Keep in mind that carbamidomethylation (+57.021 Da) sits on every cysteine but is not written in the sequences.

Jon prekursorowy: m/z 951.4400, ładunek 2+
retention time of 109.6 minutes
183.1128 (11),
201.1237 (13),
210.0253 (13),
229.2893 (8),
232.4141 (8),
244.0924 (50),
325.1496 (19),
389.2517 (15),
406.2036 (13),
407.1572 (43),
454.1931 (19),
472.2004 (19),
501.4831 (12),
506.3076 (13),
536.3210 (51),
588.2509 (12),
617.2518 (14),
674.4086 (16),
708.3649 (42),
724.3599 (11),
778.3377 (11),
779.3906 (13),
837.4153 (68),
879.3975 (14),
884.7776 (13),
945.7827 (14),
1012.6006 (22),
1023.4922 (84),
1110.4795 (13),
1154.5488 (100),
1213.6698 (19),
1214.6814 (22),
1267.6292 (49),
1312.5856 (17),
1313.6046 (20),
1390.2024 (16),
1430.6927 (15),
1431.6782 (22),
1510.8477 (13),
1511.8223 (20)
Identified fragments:
  201.1237 a2
  244.0924 int(NE)
  325.1496 b3-H2O
  389.2517 y4
  407.1572 int(NEY)
  454.1931 b4-H2O
  472.2004 b4
  536.3210 y5
  617.2518 b5-H2O
  708.3649 y7
  837.4153 y8
  879.3975 b7
  1023.4922 y9
  1154.5488 y10
  1267.6292 y11
  1430.6927 y12
Best candidate: EVNEYLMWEGDFGGKK (prob. 99%)
Modified residues: none
Precursor error: -0.6 ppm
Intensity explained: 63%
Bond coverage: 8 of 15
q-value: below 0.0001
From protein: Probable elongation factor 1-gamma (eef-1G, P54412)
Protein positions: 375-390
Observed mass: 1900.865 Da

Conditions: The sample was prepared from Caenorhabditis elegans. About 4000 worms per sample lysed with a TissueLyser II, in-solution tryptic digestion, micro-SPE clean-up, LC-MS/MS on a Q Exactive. Proteins were proteolysed with trypsin. Run on Q Exactive.